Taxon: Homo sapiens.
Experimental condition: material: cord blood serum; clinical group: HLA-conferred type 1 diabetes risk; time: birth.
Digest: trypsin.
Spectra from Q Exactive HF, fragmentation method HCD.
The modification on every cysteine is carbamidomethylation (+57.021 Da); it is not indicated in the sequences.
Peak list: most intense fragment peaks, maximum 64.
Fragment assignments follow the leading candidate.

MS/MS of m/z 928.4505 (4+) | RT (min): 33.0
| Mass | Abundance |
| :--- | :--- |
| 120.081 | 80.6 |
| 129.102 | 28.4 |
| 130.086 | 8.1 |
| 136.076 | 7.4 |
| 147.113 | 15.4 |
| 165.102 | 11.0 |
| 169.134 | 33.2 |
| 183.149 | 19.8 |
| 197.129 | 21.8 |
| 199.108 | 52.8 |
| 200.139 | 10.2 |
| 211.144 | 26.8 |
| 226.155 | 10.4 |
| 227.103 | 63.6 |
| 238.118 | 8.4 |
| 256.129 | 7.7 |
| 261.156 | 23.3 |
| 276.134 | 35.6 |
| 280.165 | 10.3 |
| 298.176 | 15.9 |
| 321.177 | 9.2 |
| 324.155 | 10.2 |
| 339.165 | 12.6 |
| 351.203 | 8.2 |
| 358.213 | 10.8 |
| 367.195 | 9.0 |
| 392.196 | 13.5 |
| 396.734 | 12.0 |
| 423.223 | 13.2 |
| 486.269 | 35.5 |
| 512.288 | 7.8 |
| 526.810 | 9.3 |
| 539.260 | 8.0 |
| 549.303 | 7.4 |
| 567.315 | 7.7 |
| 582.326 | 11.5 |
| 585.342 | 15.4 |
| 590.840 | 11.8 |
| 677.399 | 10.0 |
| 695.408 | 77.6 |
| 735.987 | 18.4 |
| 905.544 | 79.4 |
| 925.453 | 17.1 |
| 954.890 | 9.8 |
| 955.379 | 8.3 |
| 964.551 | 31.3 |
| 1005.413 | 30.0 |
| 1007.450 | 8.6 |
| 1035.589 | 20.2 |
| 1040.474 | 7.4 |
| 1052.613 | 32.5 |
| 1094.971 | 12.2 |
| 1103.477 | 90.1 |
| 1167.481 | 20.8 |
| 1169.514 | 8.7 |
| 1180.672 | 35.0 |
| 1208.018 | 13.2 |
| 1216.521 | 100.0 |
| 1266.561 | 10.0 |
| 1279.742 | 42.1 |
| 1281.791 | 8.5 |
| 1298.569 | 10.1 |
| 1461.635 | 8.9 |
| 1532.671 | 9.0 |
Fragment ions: y1 +K 147.11, y2 +N 261.16, y3 +M 392.20, y4 +F 539.26, y7 +RET 925.45, y8 +D 1040.47, y10 +EE 1298.57, y11 +Y 1461.64, y12 +A 1532.67, y15^2 +SCE 954.89, y16^2 +T 1005.41, y18^2 +PV 1103.48, y18^3 735.99, y20^2 +PE 1216.52, b2 +KP 226.16, b6 582.33, b7 +I 695.41, b8^2 +P 396.73, b9 +L 905.54, b10 +F 1052.61, b10^2 526.81, b11 +Q 1180.67, b11^2 590.84, b12 +V 1279.74, y1-H2O 129.10, y1-NH3 130.09, y18-NH3^2 1094.97, y20-NH3^2 1208.02, b7-H2O 677.40, b10-NH3 1035.59, int(VP-CO) 169.13, int(IP-CO) 183.15, int(VP) 197.13, int(PT) 199.11, int(IP) 211.14, int(PE) 227.10, int(PAS-H2O) 238.12, int(PAS) 256.13, int(FQ) 276.13, int(SIP-H2O) 280.17, int(SIP) 298.18, int(PEP) 324.16, int(PLF) 358.21, int(PTPA) 367.20, int(VPEP) 423.22, int(PLFQ) 486.27, int(PTPASI) 567.32, int(PLFQV) 585.34, F immonium 120.08, Y immonium 136.08
Suggested sequence: KPTPASIPLFQVPEPVTSCEAYEEDRETFMNK (0.99)
Chemical formula: C164H252N40O54S2 | Calculated monoisotopic mass: 3709.7644 Da | Bonds covered: 20 of 31 | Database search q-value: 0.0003 | Protein: Alpha-fetoprotein (AFP, P02771) | Position in protein: 130-161 | Protein's organism: Homo sapiens